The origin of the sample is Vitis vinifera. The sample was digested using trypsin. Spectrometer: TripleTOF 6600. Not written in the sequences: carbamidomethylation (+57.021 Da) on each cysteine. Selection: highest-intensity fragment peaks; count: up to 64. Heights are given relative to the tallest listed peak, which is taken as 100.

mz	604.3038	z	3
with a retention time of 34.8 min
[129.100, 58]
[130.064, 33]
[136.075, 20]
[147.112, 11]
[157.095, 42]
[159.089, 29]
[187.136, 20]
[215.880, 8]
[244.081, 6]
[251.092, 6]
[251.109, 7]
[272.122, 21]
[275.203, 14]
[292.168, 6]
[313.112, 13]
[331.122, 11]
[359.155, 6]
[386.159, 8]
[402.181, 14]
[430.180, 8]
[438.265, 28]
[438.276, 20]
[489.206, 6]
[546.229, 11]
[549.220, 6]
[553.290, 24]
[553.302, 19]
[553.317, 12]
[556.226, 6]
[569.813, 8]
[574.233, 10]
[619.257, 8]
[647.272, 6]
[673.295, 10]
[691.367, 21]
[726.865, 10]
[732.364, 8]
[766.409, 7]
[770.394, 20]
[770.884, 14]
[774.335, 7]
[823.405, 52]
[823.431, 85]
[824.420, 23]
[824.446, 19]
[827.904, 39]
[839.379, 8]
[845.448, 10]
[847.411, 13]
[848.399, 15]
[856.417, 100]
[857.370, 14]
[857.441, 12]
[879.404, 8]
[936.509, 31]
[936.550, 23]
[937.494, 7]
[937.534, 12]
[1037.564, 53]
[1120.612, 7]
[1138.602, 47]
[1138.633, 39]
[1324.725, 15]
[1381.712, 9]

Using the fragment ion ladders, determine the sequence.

Taking the precursor at m/z 604.3038 with its charge of 3+, we get a neutral mass of 1809.890 Da.

Series: y; read from: C-terminus; start: water plus a proton (19.018):
y1 147.112: +128.094 = K
y2 275.203: +128.091 = K
y3 438.276: +163.073 = Y
y4 553.302: +115.026 = D
y6 766.409: +213.107 = a mass that would fit G + R, or N + V
y7 823.431: +57.022 = G
y8 936.509: +113.078 = L/I
y9 1037.564: +101.055 = T
y10 1138.602: +101.038 = T
y12 1381.712: +243.110 = a mass that would fit D + K, or G + W
Step from the final y ion to the whole peptide (MH+): 429.18 = a stretch of undetermined residues

b ions in order from the N-terminus, measured from a proton (1.007):
b? 157.095: +156.088 = a mass that would fit R, or G + V
b? 272.122: +115.027 = D
b? 359.155: +87.033 = S
b? 430.180: +71.025 = A
b? 673.295: +243.115 = a mass that would fit D + K, or G + W, or R + S
b? 774.335: +101.040 = T

So far the sequence reads <gap 156.088>DSA<gap 243.115>TTLG<gap 213.107>DYKK, with masses in place of the unread parts. Read L as L or I.

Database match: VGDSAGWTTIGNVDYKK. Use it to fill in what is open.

VG accounts for the 156.088 gap (calc. 156.090).
GW accounts for the 243.115 gap (calc. 243.101).
NV accounts for the 213.107 gap (calc. 213.111).
Its calculated mass is 1809.890 Da, and the precursor gives 1809.890.

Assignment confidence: very strong
What each peak is:
- 129.100: a2
- 136.075: imm. Y
- 147.112: y1
- 157.095: b2
- 159.089: imm. W
- 272.122: b3
- 275.203: y2
- 292.168: int YK
- 331.122: int GDSA
- 359.155: b4
- 402.181: int SAGW
- 430.180: b5
- 438.276: y3
- 553.302: y4
- 569.813: y10++
- 673.295: b7
- 691.367: y12++
- 726.865: y13++
- 766.409: y6
- 770.394: y14++
- 770.884: y14++ isotope
- 774.335: b8
- 823.431: y7
- 824.446: y7 isotope
- 827.904: y15++
- 847.411: y16-H2O++
- 856.417: y16++
- 857.370: b9-H2O
- 936.509: y8
- 1037.564: y9
- 1120.612: y10-H2O
- 1138.602: y10
- 1324.725: y11
- 1381.712: y12